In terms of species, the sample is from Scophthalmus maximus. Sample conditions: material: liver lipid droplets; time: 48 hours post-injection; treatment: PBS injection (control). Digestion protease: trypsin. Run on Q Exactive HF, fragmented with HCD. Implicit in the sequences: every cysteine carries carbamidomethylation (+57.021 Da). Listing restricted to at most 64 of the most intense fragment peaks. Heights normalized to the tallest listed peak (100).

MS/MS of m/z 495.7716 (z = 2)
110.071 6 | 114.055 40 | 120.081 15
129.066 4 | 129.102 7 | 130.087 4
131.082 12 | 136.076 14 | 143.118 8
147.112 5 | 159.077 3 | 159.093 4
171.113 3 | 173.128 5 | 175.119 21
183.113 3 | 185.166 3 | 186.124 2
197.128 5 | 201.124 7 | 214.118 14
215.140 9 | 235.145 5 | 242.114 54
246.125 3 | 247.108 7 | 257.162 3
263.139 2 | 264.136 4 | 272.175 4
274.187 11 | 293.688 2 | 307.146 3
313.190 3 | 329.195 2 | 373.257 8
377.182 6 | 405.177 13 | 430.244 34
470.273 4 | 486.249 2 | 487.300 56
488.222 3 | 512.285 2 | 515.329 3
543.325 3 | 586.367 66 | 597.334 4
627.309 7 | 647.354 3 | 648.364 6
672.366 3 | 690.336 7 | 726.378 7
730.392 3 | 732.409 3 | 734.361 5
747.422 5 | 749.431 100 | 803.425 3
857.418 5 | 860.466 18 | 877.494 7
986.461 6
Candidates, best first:
  [Acetyl]-AQYVNVVR, probability 99%
Mods: acetylation on the N-terminus
Error: -0.8 ppm
Explained intensity: 65%
Bonds covered: 7 of 7
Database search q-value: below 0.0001
Order not fixed by the main ion series: none
Interpreted peaks:
749.431 y6
586.367 y5
487.300 y4
242.114 b2
114.055 b1
175.119 y1
860.466 y7-NH3
136.076 imm. Y
214.118 a2
405.177 b3
274.187 y2
373.257 y3
877.494 y7
377.182 a3
235.145 internal YV-CO
470.273 y4-NH3
257.162 y2-NH3
732.409 y6-NH3
293.688 y5(2+)
263.139 internal YV